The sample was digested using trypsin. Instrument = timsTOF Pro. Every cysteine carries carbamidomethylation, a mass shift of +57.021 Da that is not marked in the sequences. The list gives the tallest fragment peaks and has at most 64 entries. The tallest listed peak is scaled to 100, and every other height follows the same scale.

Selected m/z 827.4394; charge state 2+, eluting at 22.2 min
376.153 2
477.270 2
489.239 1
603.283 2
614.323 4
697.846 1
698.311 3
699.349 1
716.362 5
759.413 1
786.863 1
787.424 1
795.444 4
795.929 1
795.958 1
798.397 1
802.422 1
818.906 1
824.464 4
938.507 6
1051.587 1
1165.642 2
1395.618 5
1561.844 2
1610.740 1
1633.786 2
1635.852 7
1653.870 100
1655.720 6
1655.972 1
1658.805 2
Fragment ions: 477.27 is y5, 614.32 is y6 +H, 824.46 is y8 +PI, 938.51 is y9 +N, 1051.59 is y10 +I, 1165.64 is y11 +N, 376.15 is b3 +M(ox)LD, 489.24 is b4 +L, 603.28 is b5 +N, 716.36 is b6 +I, 699.35 is b6-17, 818.91 is precursor-17^2+, 1653.87 is precursor
Best hit: M(ox)LDLNINPIHGVSSK [very strong, 99%]
Modifications: oxidation on M1; Chemical formula: C71H120N20O23S; Share of listed intensity explained: 76%; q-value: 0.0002; Neutral mass: 1652.864 Da